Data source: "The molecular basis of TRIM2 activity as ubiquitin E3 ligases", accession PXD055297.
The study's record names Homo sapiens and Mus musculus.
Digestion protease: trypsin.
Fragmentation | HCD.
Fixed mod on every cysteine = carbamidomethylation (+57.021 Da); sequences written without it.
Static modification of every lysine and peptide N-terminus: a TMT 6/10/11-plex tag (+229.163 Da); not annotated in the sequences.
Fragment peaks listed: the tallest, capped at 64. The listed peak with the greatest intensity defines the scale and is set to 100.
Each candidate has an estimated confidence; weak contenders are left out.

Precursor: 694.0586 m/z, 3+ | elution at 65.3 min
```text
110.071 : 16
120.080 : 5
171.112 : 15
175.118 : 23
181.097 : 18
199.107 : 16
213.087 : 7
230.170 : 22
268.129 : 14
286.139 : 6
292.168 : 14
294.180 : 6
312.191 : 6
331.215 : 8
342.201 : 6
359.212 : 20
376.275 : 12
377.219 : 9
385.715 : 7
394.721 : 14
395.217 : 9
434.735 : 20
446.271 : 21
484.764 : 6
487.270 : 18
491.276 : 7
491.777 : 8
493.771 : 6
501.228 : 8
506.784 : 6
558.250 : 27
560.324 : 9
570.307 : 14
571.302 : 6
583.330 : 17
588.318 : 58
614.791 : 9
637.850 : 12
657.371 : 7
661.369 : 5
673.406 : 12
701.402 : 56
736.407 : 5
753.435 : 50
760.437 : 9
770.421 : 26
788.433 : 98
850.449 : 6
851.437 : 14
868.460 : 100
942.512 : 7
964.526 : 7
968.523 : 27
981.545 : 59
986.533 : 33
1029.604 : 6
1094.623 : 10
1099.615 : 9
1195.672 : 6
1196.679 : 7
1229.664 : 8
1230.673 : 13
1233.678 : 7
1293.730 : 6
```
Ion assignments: y8+ (868.46); b5+ (788.43); y9+ (981.55); b3+ (588.32); b4+ (701.40); y7+ (753.44); b7+ (986.53); b7-H2O+ (968.52); b5-H2O+ (770.42); y1+ (175.12); cleaved tag (230.17); y4+ (446.27); b1+ (359.21); y8++ (434.74); PT-H2O internal (181.10); b2+ (487.27); y5+ (583.33); PT internal (199.11); imm H (110.07); GL internal (171.11); y8-NH3+ (851.44); y5++ (292.17); b3-H2O+ (570.31); SPT-H2O internal (268.13); a4+ (673.41); y10+ (1094.62); y7++ (377.22); a5+ (760.44); b8+ (1099.62); a3+ (560.32); a1+ (331.22); y9++ iso1 (491.78); y11+ iso1 (1196.68); y9++ (491.28); y9-NH3+ (964.53); SPT internal (286.14); IIN[Deamidated] internal (342.20); PTI-H2O internal (294.18); PTI internal (312.19); y8-H2O+ (850.45); y11+ (1195.67); y7-NH3+ (736.41)
Best match: EQTLSPTIIN[Deamidated]GLHSIAR
ID confidence: 99%
Next best: none found
Modified residues: deamidation on N10 | Chemical formula: C88[13C]4H155N24[15N]O29 | Mass error: +0.6 ppm | Explained intensity: 82% | Cleavages seen: 13 of 16 | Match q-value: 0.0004 | Source protein: Protein transport protein Sec31A (Sec31a, Q3UPL0) | Taxon: Mus musculus | Observed mass: 2079.154 Da | Residues the ladder does not order: G11-L12, S14-A16